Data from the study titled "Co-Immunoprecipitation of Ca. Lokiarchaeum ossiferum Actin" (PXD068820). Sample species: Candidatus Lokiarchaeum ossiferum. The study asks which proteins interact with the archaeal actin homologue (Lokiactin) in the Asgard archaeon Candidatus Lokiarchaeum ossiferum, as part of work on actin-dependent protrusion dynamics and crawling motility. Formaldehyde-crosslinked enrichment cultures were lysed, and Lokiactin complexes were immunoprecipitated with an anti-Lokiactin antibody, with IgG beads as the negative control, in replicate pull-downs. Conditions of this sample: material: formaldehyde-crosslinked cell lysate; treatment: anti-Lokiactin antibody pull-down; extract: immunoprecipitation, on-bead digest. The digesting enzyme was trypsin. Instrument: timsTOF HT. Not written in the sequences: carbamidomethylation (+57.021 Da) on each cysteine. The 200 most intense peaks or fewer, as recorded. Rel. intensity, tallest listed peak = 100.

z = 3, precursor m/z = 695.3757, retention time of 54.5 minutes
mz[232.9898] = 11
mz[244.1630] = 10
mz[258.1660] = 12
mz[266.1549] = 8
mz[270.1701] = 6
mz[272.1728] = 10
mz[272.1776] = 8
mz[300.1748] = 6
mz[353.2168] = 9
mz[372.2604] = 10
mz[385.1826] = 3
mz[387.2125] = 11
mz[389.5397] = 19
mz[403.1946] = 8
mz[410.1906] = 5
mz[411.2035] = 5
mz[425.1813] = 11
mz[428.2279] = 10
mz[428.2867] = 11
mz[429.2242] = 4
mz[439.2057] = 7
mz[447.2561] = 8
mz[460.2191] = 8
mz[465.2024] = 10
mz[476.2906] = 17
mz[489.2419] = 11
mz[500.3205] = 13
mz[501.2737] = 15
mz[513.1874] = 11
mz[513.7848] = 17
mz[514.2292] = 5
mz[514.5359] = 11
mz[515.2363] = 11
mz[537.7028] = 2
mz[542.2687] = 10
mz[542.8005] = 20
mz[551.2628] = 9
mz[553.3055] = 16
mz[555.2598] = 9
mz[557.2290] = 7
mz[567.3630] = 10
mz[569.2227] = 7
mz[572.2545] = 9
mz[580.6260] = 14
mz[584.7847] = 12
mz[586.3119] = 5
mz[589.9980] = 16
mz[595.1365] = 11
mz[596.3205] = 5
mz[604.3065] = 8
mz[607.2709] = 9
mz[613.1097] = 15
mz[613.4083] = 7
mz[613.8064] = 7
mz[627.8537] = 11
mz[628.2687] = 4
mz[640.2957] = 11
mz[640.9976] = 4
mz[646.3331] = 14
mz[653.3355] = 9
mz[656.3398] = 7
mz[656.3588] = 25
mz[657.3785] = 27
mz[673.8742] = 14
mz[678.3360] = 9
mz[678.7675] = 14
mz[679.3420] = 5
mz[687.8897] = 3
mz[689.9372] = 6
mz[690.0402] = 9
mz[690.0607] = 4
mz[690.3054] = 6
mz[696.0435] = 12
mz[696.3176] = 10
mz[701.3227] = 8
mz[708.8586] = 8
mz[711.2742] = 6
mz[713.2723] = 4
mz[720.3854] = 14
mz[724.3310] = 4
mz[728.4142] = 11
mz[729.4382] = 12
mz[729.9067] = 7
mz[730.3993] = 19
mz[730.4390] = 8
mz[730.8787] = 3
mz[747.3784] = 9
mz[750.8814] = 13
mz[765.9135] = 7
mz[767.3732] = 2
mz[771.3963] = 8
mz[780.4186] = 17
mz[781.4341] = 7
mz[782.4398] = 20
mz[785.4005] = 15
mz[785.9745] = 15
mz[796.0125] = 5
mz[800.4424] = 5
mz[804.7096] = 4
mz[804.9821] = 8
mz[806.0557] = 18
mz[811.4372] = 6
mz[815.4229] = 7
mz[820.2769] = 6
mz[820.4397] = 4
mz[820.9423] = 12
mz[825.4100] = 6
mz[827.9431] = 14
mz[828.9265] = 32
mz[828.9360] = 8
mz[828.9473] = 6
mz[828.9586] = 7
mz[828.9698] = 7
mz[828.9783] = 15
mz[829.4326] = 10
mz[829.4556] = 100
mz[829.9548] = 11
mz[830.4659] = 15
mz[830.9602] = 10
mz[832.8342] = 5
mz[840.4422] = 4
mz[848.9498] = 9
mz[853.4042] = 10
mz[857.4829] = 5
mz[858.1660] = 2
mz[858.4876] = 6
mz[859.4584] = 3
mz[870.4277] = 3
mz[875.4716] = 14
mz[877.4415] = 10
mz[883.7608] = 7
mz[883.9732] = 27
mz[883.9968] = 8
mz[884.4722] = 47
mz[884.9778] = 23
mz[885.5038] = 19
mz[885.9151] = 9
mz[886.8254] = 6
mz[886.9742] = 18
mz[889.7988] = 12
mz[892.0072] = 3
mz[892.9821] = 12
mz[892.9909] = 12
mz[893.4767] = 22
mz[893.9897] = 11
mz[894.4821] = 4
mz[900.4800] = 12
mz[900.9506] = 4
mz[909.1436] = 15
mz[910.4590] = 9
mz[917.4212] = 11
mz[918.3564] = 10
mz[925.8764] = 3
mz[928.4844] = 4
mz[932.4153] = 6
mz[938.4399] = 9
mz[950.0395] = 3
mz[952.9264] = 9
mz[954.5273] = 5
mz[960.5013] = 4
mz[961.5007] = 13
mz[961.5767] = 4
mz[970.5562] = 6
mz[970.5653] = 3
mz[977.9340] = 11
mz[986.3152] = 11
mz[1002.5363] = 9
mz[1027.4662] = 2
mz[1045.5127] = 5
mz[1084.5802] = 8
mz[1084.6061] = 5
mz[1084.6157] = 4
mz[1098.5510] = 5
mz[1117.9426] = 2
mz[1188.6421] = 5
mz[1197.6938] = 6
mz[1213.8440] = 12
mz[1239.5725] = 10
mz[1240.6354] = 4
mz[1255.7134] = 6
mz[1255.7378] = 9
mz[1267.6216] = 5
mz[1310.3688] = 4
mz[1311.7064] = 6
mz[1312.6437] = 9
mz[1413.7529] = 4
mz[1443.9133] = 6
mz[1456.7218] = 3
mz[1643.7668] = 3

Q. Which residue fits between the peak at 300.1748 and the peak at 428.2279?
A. The residue mass of glutamine (Q) is 128.0586, which matches the gap of 128.0531.

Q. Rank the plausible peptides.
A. WIQPTFGGINLEDIQKPK [confident]

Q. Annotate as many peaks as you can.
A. 244.1630 [y(2)], 272.1776 [a(2)], 300.1748 [b(2)], 372.2604 [y(3)], 411.2035 [b(3)-NH3], 428.2279 [b(3)], 500.3205 [y(4)], 542.8005 [y(9)++], 613.4083 [y(5)], 627.8537 [y(11)++], 656.3588 [y(12)++], 728.4142 [y(6)], 729.9067 [y(13)++], 780.4186 [y(14)++], 820.4397 [y(15)-NH3++], 828.9360 [y(15)++], 840.4422 [y(7)-NH3], 857.4829 [y(7)], 858.4876 [y(7) 13C], 883.9732 [y(16)-H2O++], 884.4722 [y(16)-NH3++], 884.9778 [y(16)-NH3++ 13C], 892.9821 [y(16)++], 893.4767 [y(16)++ 13C], 960.5013 [b(17)-H2O++], 970.5562 [y(8)], 1084.5802 [y(9)], 1197.6938 [y(10)], 1311.7064 [y(12)]

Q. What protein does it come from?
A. NAD-dependent malic enzyme (NEF87_004180, A0ABY6HWL1), residues 137 to 154.

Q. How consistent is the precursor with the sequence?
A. Error -2.4 ppm vs. calculated m/z 695.3774.

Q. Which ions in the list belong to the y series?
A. y2, y3, y4, y5, y6, y7, y8, y9, y10, y11, y12, y13, y14, y15 and y16.

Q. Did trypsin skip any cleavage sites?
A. Zero missed sites.